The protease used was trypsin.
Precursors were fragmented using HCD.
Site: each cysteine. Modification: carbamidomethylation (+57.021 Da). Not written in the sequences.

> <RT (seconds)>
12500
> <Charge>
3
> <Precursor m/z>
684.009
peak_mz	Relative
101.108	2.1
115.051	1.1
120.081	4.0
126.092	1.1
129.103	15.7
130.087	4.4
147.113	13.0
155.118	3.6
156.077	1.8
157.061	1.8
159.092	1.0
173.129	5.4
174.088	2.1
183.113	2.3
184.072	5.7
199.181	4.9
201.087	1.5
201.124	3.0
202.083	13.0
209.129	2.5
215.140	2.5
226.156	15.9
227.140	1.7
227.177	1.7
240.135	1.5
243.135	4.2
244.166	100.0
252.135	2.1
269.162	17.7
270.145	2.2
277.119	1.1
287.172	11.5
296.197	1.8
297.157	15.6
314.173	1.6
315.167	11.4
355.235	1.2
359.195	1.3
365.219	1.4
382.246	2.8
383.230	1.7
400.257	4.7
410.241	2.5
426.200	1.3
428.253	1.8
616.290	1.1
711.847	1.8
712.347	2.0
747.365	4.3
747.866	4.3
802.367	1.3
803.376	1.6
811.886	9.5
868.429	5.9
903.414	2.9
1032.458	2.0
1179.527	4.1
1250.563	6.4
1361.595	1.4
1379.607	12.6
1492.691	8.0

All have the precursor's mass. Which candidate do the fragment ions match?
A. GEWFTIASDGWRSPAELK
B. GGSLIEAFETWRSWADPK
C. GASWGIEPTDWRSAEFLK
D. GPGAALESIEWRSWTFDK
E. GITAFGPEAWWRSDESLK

B (GGSLIEAFETWRSWADPK). Compare the matched b and y ions: 2 for A, 11 for B, 1 for C, 1 for D and 1 for E.

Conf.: very strong, 99%
Peak identities:
147.11  y1
244.17  y2
359.20  y3
711.85  y11++
747.37  y12++
811.89  y13++
868.43  y14++
115.05  b2
202.08  b3
315.17  b4
428.25  b5
129.10  y1-H2O
130.09  y1-NH3
226.16  y2-H2O
227.14  y2-NH3
803.38  y13-NH3++
184.07  b3-H2O
297.16  b4-H2O
410.24  b5-H2O
174.09  a3
287.17  a4
400.26  a5
173.13  internal-SL-CO
183.11  internal-SL-H2O
199.18  internal-LI-CO
201.09  internal-EA
201.12  internal-SL
215.14  internal-IE-CO
227.18  internal-LI
243.14  internal-IE
277.12  internal-FE
314.17  internal-IEA
101.11  K immonium
120.08  F immonium
159.09  W immonium
712.35  y11++ iso1
747.87  y12++ iso1